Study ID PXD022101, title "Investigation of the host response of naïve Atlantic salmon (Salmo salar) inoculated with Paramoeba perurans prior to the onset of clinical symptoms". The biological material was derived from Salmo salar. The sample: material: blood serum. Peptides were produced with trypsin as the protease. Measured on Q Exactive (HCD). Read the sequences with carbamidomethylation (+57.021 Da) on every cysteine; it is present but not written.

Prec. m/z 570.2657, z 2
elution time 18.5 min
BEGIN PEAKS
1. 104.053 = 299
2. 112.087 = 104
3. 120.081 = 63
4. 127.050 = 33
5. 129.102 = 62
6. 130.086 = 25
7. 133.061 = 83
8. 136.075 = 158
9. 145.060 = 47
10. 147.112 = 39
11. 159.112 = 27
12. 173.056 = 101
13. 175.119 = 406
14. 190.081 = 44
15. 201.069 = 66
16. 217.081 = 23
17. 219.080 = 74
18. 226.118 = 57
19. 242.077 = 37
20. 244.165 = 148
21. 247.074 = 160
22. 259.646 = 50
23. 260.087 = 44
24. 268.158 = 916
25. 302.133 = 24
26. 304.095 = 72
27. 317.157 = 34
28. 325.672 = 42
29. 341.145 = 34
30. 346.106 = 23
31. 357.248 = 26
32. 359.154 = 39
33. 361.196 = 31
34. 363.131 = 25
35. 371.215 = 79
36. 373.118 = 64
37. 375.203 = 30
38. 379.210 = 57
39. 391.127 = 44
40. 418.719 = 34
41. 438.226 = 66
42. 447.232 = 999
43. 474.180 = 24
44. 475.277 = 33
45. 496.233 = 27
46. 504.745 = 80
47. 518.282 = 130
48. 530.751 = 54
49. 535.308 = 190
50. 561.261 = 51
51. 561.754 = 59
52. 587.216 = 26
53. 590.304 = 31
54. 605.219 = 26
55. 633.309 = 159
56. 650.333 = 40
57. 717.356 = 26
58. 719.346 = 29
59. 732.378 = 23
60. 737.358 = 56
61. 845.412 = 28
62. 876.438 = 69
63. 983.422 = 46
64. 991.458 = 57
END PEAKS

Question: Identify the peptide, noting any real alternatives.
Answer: MDGSVDFGRR
Certainty: 99%
Lower-ranked matches: none

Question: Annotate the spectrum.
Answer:
175.119  y1
535.308  y4
650.333  y5
325.672  y5++
375.203  y6++
418.719  y7++
447.232  y8++
504.745  y9++
247.074  b2
304.095  b3
391.127  b4
605.219  b6
371.215  y3-NH3
518.282  y4-NH3
633.309  y5-NH3
317.157  y5-NH3++
732.378  y6-NH3
876.438  y8-NH3
438.226  y8-H2O++
991.458  y9-NH3
496.233  y9-NH3++
373.118  b4-H2O
587.216  b6-H2O
219.080  a2
363.131  a4
561.261  p-H2O++
561.754  p-NH3++
127.050  int. GS-H2O
145.060  int. GS
173.056  int. DG
242.077  int. DGS-H2O
260.087  int. DGS
302.133  int. SVD
359.154  int. DGSV
361.196  int. FGR
104.053  Imm-M
112.087  Imm-R-NH3
120.081  Imm-F

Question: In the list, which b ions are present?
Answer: b2, b3, b4 and b6.